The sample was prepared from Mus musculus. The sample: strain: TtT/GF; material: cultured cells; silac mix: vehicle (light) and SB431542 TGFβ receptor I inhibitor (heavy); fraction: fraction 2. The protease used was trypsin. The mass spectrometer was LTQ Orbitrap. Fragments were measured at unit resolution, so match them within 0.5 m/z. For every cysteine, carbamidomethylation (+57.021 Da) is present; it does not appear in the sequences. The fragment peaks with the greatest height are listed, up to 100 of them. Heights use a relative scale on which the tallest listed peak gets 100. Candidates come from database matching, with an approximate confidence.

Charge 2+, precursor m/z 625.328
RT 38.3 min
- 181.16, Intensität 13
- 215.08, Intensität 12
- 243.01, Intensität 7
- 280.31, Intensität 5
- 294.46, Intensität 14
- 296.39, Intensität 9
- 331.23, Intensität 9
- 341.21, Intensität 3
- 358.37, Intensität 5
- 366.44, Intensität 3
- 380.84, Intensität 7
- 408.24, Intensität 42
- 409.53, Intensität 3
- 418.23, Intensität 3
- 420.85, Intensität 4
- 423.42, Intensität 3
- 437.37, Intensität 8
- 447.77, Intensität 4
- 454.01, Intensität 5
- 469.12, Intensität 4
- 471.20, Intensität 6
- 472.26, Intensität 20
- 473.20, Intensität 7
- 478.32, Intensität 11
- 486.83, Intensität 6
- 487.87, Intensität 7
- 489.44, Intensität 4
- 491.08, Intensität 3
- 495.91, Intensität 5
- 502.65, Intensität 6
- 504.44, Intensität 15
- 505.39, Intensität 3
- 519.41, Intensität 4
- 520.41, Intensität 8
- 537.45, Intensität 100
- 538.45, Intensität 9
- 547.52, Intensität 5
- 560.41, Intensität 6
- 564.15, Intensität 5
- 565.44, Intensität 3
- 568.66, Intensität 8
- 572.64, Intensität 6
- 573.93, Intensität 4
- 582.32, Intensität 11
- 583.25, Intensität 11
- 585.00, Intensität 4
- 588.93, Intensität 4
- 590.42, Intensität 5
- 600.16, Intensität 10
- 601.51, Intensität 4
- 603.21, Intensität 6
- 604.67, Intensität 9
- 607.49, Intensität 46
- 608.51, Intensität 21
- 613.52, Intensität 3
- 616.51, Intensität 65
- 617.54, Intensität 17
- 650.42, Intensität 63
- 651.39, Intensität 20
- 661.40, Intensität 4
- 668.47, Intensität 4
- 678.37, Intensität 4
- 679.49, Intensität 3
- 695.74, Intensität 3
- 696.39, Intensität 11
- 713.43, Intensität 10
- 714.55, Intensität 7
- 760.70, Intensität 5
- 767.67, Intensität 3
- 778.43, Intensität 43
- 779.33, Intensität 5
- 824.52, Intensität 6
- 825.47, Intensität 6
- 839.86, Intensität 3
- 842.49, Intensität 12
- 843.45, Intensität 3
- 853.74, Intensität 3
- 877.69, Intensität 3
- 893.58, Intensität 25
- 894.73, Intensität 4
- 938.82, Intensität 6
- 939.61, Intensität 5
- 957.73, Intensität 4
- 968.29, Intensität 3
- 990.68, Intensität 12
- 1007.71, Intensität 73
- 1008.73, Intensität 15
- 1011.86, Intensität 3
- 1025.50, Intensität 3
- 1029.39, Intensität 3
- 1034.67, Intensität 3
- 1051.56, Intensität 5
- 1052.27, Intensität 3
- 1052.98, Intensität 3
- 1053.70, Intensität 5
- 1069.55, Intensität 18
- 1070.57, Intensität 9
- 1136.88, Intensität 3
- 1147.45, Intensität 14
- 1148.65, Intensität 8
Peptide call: LENDQIENLR(+6)
Probability: 99%
Modifications: a heavy SILAC label on R10 | Chemical formula: C45[13C]6H86N16O20 | Calculated monoisotopic mass: 1248.6406 Da | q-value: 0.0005 | Source protein: Methionine--tRNA ligase, cytoplasmic (Mars1, Q68FL6) | Residues: 807-816 | Stretches of unproven order: L1-E2
Interpreted peaks: [(181.16, "y1"), (294.46, "y2"), (408.24, "y3"), (537.45, "y4"), (650.42, "y5"), (778.43, "y6"), (893.58, "y7"), (1007.71, "y8"), (504.44, "y8^2"), (472.26, "b4"), (600.16, "b5"), (713.43, "b6"), (842.49, "b7"), (1069.55, "b9"), (519.41, "y4-H2O"), (520.41, "y4-NH3"), (582.32, "b5-H2O"), (696.39, "b6-NH3"), (824.52, "b7-H2O"), (1051.56, "b9-H2O"), (215.08, "a2"), (616.51, "p-H2O^2"), (473.20, "b4 M+1"), (538.45, "y4 M+1"), (651.39, "y5 M+1"), (779.33, "y6 M+1"), (843.45, "b7 M+1"), (894.73, "y7 M+1"), (1008.73, "y8 M+1"), (1070.57, "b9 M+1")]